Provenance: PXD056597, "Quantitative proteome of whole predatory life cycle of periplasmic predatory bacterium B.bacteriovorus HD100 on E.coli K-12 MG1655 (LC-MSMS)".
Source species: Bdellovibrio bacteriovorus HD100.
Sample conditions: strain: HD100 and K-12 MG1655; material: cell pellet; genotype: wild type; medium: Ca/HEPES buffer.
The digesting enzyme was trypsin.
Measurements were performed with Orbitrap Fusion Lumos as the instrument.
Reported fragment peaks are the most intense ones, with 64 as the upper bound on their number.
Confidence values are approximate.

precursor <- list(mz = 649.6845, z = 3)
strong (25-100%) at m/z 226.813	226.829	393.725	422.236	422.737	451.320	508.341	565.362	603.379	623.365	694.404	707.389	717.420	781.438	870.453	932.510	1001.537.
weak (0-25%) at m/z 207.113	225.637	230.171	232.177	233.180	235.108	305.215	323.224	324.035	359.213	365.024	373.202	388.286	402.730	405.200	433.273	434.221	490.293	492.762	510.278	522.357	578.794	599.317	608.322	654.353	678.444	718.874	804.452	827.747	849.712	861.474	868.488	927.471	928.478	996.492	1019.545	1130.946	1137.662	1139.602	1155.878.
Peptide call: (tmtpro)-QGINSGASFSADGK(tmtpro)
Estimated probability: 0.99
Other contenders: none found
PTMs: a TMTpro tag on the N-terminus and a TMTpro tag on K14
Chemical formula: C71[13C]14H137N19[15N]4O28
Theoretical neutral mass: 1946.0354 Da
Intensity explained: 37%
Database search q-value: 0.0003
Species: Bdellovibrio bacteriovorus
Measured neutral mass: 1946.032 Da
Order not shown by the fragments: none
Fragment assignments: 305.215 intact tag | 433.273 b1 | 451.320 y1 | 490.293 b2 | 508.341 y2 | 603.379 b3 | 623.365 y3 | 694.404 y4 | 717.420 b4 | 781.438 y5 | 804.452 b5 | 861.474 b6 | 932.510 b7 | 1001.537 b8-H2O | 1019.545 b8
Probably mixed in: (tmtpro)-SSEVYGQTNIGGK(tmtpro), charge 3, m/z 650.03; its peaks: 565.362 y3 | 608.322 b3 | 678.444 y4 | 707.389 b4 | 870.453 b5 | 927.471 b6